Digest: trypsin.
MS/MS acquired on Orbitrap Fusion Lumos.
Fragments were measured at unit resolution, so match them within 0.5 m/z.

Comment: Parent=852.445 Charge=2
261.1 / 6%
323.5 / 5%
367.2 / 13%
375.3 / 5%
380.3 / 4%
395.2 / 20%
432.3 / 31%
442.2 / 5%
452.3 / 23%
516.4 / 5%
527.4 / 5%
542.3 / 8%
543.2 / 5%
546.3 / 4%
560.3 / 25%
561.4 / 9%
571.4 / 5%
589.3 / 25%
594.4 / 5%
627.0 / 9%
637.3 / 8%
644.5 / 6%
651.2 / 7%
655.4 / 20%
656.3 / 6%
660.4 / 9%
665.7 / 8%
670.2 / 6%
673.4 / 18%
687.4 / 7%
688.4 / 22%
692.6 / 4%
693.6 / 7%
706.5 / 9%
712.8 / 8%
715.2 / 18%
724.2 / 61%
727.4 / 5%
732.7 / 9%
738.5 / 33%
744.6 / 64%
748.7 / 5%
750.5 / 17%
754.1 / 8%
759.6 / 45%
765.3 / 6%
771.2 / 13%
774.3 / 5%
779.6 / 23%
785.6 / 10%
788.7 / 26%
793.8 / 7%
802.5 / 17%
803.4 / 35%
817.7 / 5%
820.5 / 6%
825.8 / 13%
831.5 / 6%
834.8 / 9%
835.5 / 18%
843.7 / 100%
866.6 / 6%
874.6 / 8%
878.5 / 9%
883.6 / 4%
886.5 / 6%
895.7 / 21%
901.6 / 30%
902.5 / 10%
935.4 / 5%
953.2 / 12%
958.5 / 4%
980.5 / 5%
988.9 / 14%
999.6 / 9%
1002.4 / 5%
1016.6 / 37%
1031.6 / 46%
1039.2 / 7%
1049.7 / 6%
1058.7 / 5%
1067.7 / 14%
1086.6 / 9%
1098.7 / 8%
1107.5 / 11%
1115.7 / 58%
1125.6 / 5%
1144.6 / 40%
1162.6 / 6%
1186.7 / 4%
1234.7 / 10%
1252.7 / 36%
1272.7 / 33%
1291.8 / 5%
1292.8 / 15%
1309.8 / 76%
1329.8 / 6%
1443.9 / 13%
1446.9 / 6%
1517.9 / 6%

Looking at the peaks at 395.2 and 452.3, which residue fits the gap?
The step is 57.1; glycine (G) has residue mass 57.0 and matches it.

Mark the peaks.
y2 at 261.1, a4 at 367.2, y3 at 375.3, b4 at 395.2, y4 at 432.3, b5 at 452.3, y5-H2O at 542.3, y5 at 560.3, y5 M+1 at 561.4, b6-H2O at 571.4, b6 at 589.3, y11^2 at 627.0, y6-H2O or y12^2 at 655.4, a7 at 660.4, y6 at 673.4, b7 at 688.4, y13^2 at 724.2, y14-H2O^2 at 750.5, y14^2 at 759.6, b15^2 at 779.6, y7-NH3 or b8-H2O at 785.6, y7 at 802.5, b8 at 803.4, parent-H2O^2 at 843.7, y8-H2O at 883.6, y8 at 901.6, b9 at 902.5, y9-NH3 at 999.6, y9 at 1016.6, b10 at 1031.6, y10-NH3 at 1098.7, y10 at 1115.7, b11 at 1144.6, y11-H2O at 1234.7, y11 at 1252.7, b12 at 1272.7, y12-H2O at 1291.8, y12 at 1309.8, b13 at 1329.8, b14 at 1443.9, y13 at 1446.9, y14 at 1517.9

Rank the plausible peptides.
1. SVAHGHVDVELKGNNK (prob. 99%)

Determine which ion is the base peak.
The signal at m/z 843.7 is annotated parent-H2O^2: the whole peptide after loss of water.

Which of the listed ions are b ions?
b4, b5, b6, b7, b8, b9, b10, b11, b12, b13, b14 and b15.

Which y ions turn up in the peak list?
y2, y3, y4, y5, y6, y7, y8, y9, y10, y11, y12, y13 and y14.